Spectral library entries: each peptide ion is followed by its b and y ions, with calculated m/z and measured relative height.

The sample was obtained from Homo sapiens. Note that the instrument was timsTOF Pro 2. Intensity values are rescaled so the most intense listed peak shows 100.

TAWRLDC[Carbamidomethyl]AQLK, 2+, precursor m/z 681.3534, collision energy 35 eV
260.197 71 y2
619.323 74 y5
743.383 66 b6
847.434 18 y7
903.414 34 b7
974.451 18 b8
1102.510 90 b9
1215.594 100 b10

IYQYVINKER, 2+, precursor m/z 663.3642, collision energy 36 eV
277.155 44 b2
304.162 12 y2
405.213 47 b3
432.257 29 y3
546.299 71 y4
568.277 23 b4
659.383 69 y5
667.345 21 b5
758.452 79 y6
921.515 61 y7
1049.574 100 y8
1151.609 11 b9
1212.637 42 y9

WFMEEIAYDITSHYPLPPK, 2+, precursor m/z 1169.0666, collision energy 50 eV
334.155 45 b2
341.218 100 y3
465.195 34 b3
551.355 94 y5
714.419 28 y6
836.365 30 b6
938.509 37 y8
1039.557 15 y9
1152.641 14 y10
1267.668 70 y11
1399.624 42 b11
1430.731 37 y12
1501.769 72 y13

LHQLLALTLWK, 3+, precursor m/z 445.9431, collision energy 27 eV
333.192 43 y2
379.209 44 b3
446.276 46 y3
492.293 78 b4
547.324 43 y4
605.377 17 b5
676.414 56 b6
731.445 100 y6

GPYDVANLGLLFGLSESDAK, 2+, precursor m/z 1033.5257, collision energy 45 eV
318.145 49 b3
420.209 31 y4
433.172 80 b4
532.240 59 b5
549.251 15 y5
603.277 55 b6
636.284 35 y6
717.320 46 b7
749.368 32 y7
806.389 39 y8
830.404 15 b8
953.457 90 y9
1000.510 14 b10
1066.542 68 y10
1113.594 14 b11
1179.626 31 y11
1236.647 100 y12
1260.662 14 b12
1317.684 18 b13
1349.731 31 y13
1430.768 17 b14
1463.774 41 y14
1517.800 31 b15
1534.811 15 y15
1633.880 14 y16

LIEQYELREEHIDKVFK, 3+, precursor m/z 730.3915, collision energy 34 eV
227.175 65 b2
294.181 53 y2
356.218 52 b3
393.250 53 y3
443.761 77 y7²⁺
484.277 30 b4
508.282 40 y8²⁺
521.345 50 y4
636.372 44 y5
647.340 34 b5
650.854 32 y10²⁺
707.396 59 y11²⁺
720.859 20 b11²⁺
749.456 10 y6
771.917 33 y12²⁺
777.402 9 b12²⁺
853.449 25 y13²⁺
889.467 25 b7
898.963 50 b14²⁺
917.478 100 y14²⁺
948.497 40 b15²⁺
982.000 89 y15²⁺
1022.031 38 b16²⁺
1038.542 42 y16²⁺
1174.610 23 b9
1303.653 23 b10

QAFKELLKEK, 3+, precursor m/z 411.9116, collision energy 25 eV
276.155 53 y2
404.250 100 y3
444.282 57 y7²⁺
517.334 70 y4
517.816 47 y8²⁺
544.311 40 b9²⁺
553.334 13 y9²⁺
630.419 56 y5
759.461 13 y6
887.556 30 y7

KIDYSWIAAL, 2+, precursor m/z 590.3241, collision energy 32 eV
357.213 14 b3
520.277 47 b4
607.309 19 b5
660.372 31 y6
793.388 100 b6
906.472 100 b7
977.509 91 b8
1048.546 16 b9

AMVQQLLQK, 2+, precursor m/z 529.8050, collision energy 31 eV
203.085 57 b2
275.171 54 y2
388.255 20 y3
501.340 81 y4
558.270 11 b5
629.398 46 y5
671.354 17 b6
757.457 24 y6
856.525 100 y7

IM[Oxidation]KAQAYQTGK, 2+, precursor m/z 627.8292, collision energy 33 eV
433.241 93 y4
460.259 93 b4
588.317 90 b5
596.304 76 y5
667.341 38 y6
795.400 100 y7
866.437 34 y8

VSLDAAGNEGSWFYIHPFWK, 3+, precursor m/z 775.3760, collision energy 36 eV
333.192 87 y2
415.219 83 b4
480.261 14 y3
577.313 73 y4
662.337 58 y9²⁺
714.372 12 y5
827.456 56 y6
884.418 73 y14²⁺
919.936 63 y15²⁺
955.455 100 y16²⁺
996.468 65 b18²⁺
1001.453 44 b11
1137.588 15 y8
1323.667 30 y9
1467.721 46 y11

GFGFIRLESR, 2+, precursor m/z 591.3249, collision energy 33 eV
262.119 19 b3
262.151 54 y2
391.194 75 y3
409.187 100 b4
504.278 88 y4
522.271 98 b5
678.372 17 b6
791.456 37 b7
920.499 64 b8
920.531 41 y7
1007.531 20 b9

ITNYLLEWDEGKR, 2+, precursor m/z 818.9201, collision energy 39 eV
329.182 25 b3
360.235 44 y3
489.278 73 y4
492.245 100 b4
604.305 56 y5
605.329 25 b5
718.413 53 b6
790.384 85 y6
847.456 11 b7
919.427 66 y7
1032.511 43 y8
1033.535 30 b8
1145.595 53 y9
1277.605 26 b10
1308.658 26 y10
1422.701 11 y11

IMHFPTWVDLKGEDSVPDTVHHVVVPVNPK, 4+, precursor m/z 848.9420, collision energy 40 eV
244.166 33 y2
327.203 13 y6²⁺
358.208 34 y3
364.183 19 b6²⁺
382.191 100 b3
494.801 17 y9²⁺
529.259 22 b4
554.330 37 y5
563.330 6 y10²⁺
564.271 45 b9²⁺
612.864 31 y11²⁺
653.398 26 y6
663.388 28 y12²⁺
713.371 13 b12²⁺
720.902 17 y13²⁺
727.360 8 b6
752.466 24 y7
769.428 44 y14²⁺
818.962 37 y15²⁺
851.535 8 y8
862.478 15 y16²⁺
913.439 15 b7
984.513 16 y18²⁺
988.594 17 y9
1012.507 13 b8
1013.024 35 y19²⁺
1127.534 8 b9
1133.613 49 y21²⁺
1191.127 19 y22²⁺
1240.618 37 b10
1420.215 13 b25²⁺
1537.849 22 y14